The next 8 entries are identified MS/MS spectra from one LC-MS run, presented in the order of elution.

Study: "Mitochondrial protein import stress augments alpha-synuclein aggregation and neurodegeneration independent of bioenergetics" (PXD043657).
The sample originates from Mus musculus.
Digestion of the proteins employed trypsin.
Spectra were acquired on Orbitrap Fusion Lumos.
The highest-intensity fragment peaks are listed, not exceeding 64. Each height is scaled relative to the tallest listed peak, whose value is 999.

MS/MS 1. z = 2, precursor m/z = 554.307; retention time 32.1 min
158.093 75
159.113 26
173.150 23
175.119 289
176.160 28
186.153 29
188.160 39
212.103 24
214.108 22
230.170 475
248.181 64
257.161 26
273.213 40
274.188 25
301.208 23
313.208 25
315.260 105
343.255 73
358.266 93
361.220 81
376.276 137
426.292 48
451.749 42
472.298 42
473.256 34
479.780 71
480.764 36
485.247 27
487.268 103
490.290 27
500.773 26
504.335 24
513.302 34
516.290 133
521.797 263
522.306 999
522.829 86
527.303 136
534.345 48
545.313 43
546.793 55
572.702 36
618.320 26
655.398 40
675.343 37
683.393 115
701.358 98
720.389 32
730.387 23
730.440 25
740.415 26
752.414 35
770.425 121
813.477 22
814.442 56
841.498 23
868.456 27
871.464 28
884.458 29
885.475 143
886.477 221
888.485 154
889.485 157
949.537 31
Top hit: (tmt)-LM(ox)QESVR - 90%
Species: Mus musculus
Fragment matches: 175.119 (y1 +R), 274.188 (y2 +V), 361.220 (y3 +S), 618.320 (y5 +QE), 343.255 (b1 +(tmt)-L), 490.290 (b2 +M(ox)), 158.093 (y1-17), 257.161 (y2-17), 701.358 (y6-64), 426.292 (b2-64), 683.393 (b4-64), 770.425 (b5-64), 315.260 (a1), 522.306 (precursor-64^2), 230.170 (cleaved tag)

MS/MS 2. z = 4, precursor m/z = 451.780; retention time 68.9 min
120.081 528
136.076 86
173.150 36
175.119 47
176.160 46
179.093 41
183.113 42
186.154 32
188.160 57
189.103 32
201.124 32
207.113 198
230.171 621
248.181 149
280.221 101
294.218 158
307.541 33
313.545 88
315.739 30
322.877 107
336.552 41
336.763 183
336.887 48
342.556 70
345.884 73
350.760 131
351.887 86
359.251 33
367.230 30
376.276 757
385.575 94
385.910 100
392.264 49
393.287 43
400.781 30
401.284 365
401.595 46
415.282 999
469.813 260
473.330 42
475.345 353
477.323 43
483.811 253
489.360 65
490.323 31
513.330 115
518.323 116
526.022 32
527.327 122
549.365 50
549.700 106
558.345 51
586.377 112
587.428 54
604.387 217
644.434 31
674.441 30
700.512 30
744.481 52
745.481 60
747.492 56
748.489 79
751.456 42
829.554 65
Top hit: (tmt)-K(tmt)IEHSFEVK(tmt) - 99%
Fragment matches: 376.276 (y1 +K(tmt)), 475.345 (y2 +V), 604.387 (y3 +E), 751.456 (y4 +F), 587.428 (b1 +(tmt)-K(tmt)), 294.218 (b1^2), 700.512 (b2 +I), 350.760 (b2^2), 829.554 (b3 +E), 415.282 (b3^2), 483.811 (b4^2 +H), 322.877 (b4^3), 527.327 (b5^2 +S), 351.887 (b5^3), 359.251 (y1-17), 586.377 (y3-18), 367.230 (y4-18^2), 518.323 (b5-18^2), 120.081 (immonium F), 230.171 (cleaved tag)

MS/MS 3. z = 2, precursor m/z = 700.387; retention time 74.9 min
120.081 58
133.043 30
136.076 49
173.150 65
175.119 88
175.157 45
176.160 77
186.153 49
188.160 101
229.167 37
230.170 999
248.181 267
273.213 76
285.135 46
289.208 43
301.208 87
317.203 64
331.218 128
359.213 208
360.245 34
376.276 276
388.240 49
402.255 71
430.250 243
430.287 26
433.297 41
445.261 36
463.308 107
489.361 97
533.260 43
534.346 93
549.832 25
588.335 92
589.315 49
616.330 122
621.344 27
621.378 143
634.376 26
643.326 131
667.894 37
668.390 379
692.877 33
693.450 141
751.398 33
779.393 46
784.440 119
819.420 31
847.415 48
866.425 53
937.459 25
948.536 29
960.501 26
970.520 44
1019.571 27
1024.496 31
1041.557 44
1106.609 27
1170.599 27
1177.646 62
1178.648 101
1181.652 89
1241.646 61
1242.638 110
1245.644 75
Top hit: (tmt)-EAWYSASK(tmt) - 99%
Species: Mus musculus
Fragment matches: 376.276 (y1 +K(tmt)), 463.308 (y2 +S), 534.346 (y3 +A), 621.378 (y4 +S), 784.440 (y5 +Y), 970.520 (y6 +W), 1041.557 (y7 +A), 359.213 (b1 +(tmt)-E), 430.250 (b2 +A), 616.330 (b3 +W), 779.393 (b4 +Y), 866.425 (b5 +S), 937.459 (b6 +A), 1024.496 (b7 +S), 331.218 (a1), 402.255 (a2), 588.335 (a3), 751.398 (a4), 136.076 (immonium Y), 230.170 (cleaved tag)

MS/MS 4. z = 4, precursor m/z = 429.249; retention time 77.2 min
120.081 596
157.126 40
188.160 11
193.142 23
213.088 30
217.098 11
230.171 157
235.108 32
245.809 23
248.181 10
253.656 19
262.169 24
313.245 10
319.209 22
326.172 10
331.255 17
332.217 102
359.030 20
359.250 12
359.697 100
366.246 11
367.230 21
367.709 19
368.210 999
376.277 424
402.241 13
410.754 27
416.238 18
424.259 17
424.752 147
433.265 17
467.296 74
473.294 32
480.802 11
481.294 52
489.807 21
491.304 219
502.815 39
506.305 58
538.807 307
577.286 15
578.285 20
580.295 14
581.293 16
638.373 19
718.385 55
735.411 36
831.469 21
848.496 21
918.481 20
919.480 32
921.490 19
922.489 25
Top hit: (tmt)-HRPDLIDFDK(tmt) - 99%
Fragment matches: 376.277 (y1 +K(tmt)), 491.304 (y2 +D), 638.373 (y3 +F), 367.230 (b1 +(tmt)-H), 262.169 (b2^2 +R), 735.411 (b4 +PD), 368.210 (b4^2), 245.809 (b4^3), 848.496 (b5 +L), 424.752 (b5^2), 481.294 (b6^2 +I), 538.807 (b7^2 +D), 359.250 (y1-17), 473.294 (y2-18), 506.305 (b2-17), 253.656 (b2-17^2), 718.385 (b4-17), 359.697 (b4-17^2), 831.469 (b5-17), 416.238 (b5-17^2), 213.088 (PD internal), 326.172 (PDL internal), 120.081 (immonium F), 230.171 (cleaved tag)

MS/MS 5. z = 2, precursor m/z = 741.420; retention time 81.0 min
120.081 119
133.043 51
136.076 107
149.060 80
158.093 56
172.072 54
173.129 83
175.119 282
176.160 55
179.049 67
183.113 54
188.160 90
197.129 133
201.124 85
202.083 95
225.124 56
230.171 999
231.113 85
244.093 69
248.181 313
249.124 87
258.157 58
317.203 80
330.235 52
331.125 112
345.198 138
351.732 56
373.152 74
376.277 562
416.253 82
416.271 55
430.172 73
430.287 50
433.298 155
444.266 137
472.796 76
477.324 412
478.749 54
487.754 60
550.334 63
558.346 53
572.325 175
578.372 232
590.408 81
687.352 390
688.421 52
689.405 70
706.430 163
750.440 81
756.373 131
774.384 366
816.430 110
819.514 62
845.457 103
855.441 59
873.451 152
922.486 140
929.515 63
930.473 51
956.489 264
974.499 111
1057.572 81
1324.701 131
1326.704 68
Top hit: (tmt)-SIQEELQHLR - 90%
Species: Mus musculus
Fragment matches: 175.119 (y1 +R), 317.203 (b1 +(tmt)-S), 430.287 (b2 +I), 558.346 (b3 +Q), 816.430 (b5 +EE), 929.515 (b6 +L), 1057.572 (b7 +Q), 158.093 (y1-17), 230.171 (cleaved tag)
Probable second peptide in the scan: (tmt)-DVQDSVTVSNEIQTTK(tmt), charge 3, m/z 741.41; its peaks: 376.277 (y1), 444.266 (b2), 477.324 (y2), 572.325 (b3), 578.372 (y3), 687.352 (b4), 706.430 (y4), 774.384 (b5), 819.514 (y5), 873.451 (b6), 974.499 (b7)

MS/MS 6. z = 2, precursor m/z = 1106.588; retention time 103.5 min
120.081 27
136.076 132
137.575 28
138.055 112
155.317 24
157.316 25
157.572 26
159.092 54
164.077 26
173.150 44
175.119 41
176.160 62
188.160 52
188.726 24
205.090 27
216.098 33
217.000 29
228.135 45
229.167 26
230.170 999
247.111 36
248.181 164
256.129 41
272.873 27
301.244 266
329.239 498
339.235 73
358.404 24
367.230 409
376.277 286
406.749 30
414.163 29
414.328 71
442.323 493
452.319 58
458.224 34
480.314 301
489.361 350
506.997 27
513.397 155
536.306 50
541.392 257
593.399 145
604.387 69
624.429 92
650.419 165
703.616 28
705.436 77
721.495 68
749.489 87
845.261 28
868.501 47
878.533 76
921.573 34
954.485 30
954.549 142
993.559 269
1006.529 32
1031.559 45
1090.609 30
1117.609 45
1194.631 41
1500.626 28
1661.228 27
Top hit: (tmt)-VLVM(ox)TNDYYYTDIK(tmt) - 99%
Species: Mus musculus
Fragment matches: 376.277 (y1 +K(tmt)), 489.361 (y2 +I), 604.387 (y3 +D), 705.436 (y4 +T), 868.501 (y5 +Y), 1031.559 (y6 +Y), 1194.631 (y7 +Y), 329.239 (b1 +(tmt)-V), 442.323 (b2 +L), 541.392 (b3 +V), 624.429 (b4-64), 954.549 (b7-64), 1117.609 (b8-64), 301.244 (a1), 414.328 (a2), 513.397 (a3), 136.076 (immonium Y), 230.170 (cleaved tag)

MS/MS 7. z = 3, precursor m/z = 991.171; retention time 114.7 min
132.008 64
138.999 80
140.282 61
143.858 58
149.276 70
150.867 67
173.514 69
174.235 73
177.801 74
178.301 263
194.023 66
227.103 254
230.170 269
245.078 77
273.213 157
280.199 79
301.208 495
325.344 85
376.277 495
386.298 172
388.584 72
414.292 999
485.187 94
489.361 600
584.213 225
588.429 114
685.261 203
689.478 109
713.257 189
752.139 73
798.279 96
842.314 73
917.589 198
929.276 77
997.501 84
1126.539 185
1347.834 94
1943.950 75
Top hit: (tmt)-AIPPGC(cam)GDEPEEEDESILDTVIK(tmt) - 90%
Species: Mus musculus
Fragment matches: 376.277 (y1 +K(tmt)), 489.361 (y2 +I), 588.429 (y3 +V), 689.478 (y4 +T), 917.589 (y6 +LD), 301.208 (b1 +(tmt)-A), 414.292 (b2 +I), 997.501 (b8), 1126.539 (b9 +E), 273.213 (a1), 386.298 (a2), 227.103 (EP internal), 245.078 (DE internal), 485.187 (EPEE internal), 584.213 (PPGC(cam)GD internal), 230.170 (cleaved tag)

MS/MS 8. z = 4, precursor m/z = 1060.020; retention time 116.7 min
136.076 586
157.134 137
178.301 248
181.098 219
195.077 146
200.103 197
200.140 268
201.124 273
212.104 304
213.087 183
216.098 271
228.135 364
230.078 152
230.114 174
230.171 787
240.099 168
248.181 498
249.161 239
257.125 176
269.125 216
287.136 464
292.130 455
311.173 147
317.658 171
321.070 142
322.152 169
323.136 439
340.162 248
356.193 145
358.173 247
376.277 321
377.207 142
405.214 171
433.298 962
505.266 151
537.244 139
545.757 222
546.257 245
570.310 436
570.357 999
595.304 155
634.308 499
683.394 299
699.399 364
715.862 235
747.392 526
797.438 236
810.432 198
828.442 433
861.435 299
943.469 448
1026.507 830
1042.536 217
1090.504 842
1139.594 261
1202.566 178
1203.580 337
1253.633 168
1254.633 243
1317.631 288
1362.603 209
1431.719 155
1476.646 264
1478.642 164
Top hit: (tmt)-M(ox)QELNNDINLQQTVIYQASQALNC(cam)C(cam)VDEEHGK(tmt) - 99%
Species: Mus musculus
Fragment matches: 376.277 (y1 +K(tmt)), 433.298 (y2 +G), 570.357 (y3 +H), 699.399 (y4 +E), 828.442 (y5 +E), 943.469 (y6 +D), 1042.536 (y7 +V), 1202.566 (y8 +C(cam)), 1362.603 (y9 +C(cam)), 1476.646 (y10 +N), 377.207 (b1 +(tmt)-M(ox)), 505.266 (b2 +Q), 634.308 (b3 +E), 747.392 (b4 +L), 861.435 (b5 +N), 1090.504 (b7 +ND), 1203.580 (b8 +I), 1317.631 (b9 +N), 810.432 (y5-18), 570.310 (b3-64), 683.394 (b4-64), 797.438 (b5-64), 1026.507 (b7-64), 1139.594 (b8-64), 1253.633 (b9-64), 200.103 (QA internal), 200.140 (LN-28 internal), 201.124 (TV internal), 212.104 (QT-18 internal), 216.098 (SQ internal), 228.135 (LN internal), 230.078 (ND internal), 230.114 (QT internal), 257.125 (QQ internal), 269.125 (QAS-18 internal), 287.136 (QAS internal), 292.130 (YQ internal), 321.070 (C(cam)C(cam) internal), 340.162 (QQT-18 internal), 356.193 (NLQ internal), 358.173 (QQT internal), 405.214 (IYQ internal), 136.076 (immonium Y), 230.171 (cleaved tag), 1254.633 (b9-64 iso1)